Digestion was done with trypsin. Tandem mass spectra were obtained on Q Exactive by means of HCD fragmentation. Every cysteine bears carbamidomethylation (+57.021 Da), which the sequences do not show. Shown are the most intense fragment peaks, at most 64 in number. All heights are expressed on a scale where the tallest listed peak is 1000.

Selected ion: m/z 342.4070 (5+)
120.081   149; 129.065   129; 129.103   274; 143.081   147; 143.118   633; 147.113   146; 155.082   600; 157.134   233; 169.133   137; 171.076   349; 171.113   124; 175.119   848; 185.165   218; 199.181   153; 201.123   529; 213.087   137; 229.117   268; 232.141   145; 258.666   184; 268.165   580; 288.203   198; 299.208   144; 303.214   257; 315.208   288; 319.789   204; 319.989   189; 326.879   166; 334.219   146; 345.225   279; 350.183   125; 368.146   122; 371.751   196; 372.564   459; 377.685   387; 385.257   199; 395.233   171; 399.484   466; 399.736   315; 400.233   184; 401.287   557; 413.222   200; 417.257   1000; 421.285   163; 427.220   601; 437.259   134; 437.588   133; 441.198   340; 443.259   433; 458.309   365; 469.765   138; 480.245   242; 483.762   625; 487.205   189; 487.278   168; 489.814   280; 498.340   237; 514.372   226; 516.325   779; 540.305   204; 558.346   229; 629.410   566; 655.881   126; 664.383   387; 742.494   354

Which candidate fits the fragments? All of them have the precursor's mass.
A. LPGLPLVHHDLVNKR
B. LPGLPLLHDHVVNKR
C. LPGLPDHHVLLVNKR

The answer is C, LPGLPDHHVLLVNKR. Counting the matched b and y ions gives 11 for A, 8 for B and 19 for C.

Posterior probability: 0.99
Peak identities: 143.118 int(GL-CO), 155.082 int(PG), 171.113 int(GL), 175.119 y1, 213.087 int(PD), 258.666 y4^2, 268.165 b3, 303.214 y2, 315.208 y5^2, 319.789 y14^5, 319.989 y14^5 M+1, 326.879 y8^3, 371.751 y6^2, 372.564 y9^3, 400.233 y3-NH3, 417.257 y3, 421.285 y7^2, 443.259 y11^3, 480.245 int(PGLPD), 483.762 b9^2, 487.205 int(PDHH), 487.278 int(HHVL), 489.814 y8^2, 516.325 y4, 540.305 b10^2, 558.346 y9^2, 629.410 y5, 664.383 y11^2, 742.494 y6